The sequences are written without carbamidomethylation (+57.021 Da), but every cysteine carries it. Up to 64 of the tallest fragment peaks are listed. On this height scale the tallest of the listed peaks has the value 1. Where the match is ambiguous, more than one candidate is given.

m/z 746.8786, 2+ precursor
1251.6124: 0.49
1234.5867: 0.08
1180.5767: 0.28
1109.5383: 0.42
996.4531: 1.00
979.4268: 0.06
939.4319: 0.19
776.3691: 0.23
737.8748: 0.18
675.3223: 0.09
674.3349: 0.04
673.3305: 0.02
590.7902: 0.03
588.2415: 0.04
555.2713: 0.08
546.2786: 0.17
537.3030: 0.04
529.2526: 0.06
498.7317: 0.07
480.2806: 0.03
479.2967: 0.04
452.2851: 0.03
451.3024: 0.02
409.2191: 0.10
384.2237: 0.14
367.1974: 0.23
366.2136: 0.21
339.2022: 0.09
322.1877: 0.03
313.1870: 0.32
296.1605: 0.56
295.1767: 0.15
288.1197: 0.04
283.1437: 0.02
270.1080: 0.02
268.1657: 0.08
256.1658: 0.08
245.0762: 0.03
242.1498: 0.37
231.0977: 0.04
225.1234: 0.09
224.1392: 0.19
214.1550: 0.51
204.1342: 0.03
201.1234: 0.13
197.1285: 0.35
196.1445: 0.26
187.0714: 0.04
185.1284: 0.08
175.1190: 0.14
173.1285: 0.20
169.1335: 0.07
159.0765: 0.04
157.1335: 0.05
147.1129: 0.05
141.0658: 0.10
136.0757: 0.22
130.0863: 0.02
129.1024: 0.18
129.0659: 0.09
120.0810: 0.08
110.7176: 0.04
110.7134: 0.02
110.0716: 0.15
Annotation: 110.07 is immonium H, 120.08 is immonium F, 136.08 is immonium Y, 157.13 is internal LA-CO, 175.12 is y(1), 185.13 is internal LA, 214.16 is a(2), 224.14 is b(2)-H2O, 225.12 is b(2)-NH3, 231.10 is internal TE, 242.15 is b(2), 256.17 is internal LAA, 295.18 is b(3)-H2O, 296.16 is b(3)-NH3, 313.19 is b(3), 322.19 is y(2), 366.21 is b(4)-H2O, 367.20 is b(4)-NH3, 384.22 is b(4), 409.22 is y(3), 479.30 is b(5)-H2O, 480.28 is b(5)-NH3, 498.73 is y(8)++, 529.25 is y(4)-NH3, 537.30 is b(6)-NH3, 546.28 is y(4), 555.27 is y(9)++, 590.79 is y(10)++, 674.33 is y(12)-NH3++, 675.32 is y(5), 737.87 is precursor-H2O++, 776.37 is y(6), 939.43 is y(7), 979.43 is y(8)-NH3, 996.45 is y(8), 1109.54 is y(9), 1180.58 is y(10), 1234.59 is y(11)-NH3, 1251.61 is y(11)
Ranking:
#1 QLAALGYTEHSFR: 0.99
Precursor mass error: -2.9 ppm; Organism: Acetivibrio thermocellus; Residues the ladder does not order: Q1-L2

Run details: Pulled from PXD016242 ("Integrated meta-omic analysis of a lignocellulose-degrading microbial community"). Experimental condition: organism: SEM1b microbial consortium (Ruminiclostridium thermocellum, Coprothermobacter proteolyticus, Methanothermobacter thermautotrophicus and others); material: cells from culture; medium: spruce cellulose medium; time: 13 h. Enzyme: trypsin. Note that the data were acquired on Q Exactive with HCD fragmentation.